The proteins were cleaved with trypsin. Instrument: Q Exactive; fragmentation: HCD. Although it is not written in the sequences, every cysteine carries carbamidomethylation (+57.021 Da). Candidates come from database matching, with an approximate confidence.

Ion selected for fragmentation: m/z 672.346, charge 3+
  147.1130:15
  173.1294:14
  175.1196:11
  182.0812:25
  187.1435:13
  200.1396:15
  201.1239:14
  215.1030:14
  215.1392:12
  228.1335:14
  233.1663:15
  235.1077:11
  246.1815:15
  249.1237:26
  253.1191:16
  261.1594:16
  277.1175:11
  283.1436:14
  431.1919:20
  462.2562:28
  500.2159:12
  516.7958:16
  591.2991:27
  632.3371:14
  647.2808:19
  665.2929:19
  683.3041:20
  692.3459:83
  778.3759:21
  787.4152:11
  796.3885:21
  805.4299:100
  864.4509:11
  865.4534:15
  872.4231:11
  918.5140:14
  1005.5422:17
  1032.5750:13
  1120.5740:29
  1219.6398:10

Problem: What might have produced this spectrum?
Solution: EFATSFIVDSILTESEVK
Match probability: 0.99

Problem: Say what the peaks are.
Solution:
147.1130	y1
246.1815	y2
462.2562	y4
591.2991	y5
692.3459	y6
805.4299	y7
918.5140	y8
1005.5422	y9
1120.5740	y10
1219.6398	y11
277.1175	b2
683.3041	b6
796.3885	b7
787.4152	y7-H2O
431.1919	b4-H2O
665.2929	b6-H2O
778.3759	b7-H2O
249.1237	a2
173.1294	internal SI-CO
187.1435	internal LT-CO
201.1239	internal SI
215.1030	internal VD
215.1392	internal LT
233.1663	internal FI-CO
235.1077	internal SF
261.1594	internal FI

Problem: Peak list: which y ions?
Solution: y1, y2, y4, y5, y6, y7, y8, y9, y10 and y11.

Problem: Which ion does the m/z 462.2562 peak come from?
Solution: m/z 462.2562 is labelled y4, which refers to the last 4 residues (SEVK), charge 1+.

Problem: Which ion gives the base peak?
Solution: That's y7 at m/z 805.4299, in other words the last 7 residues (LTESEVK), charge 1+.

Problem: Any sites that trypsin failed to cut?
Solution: None present.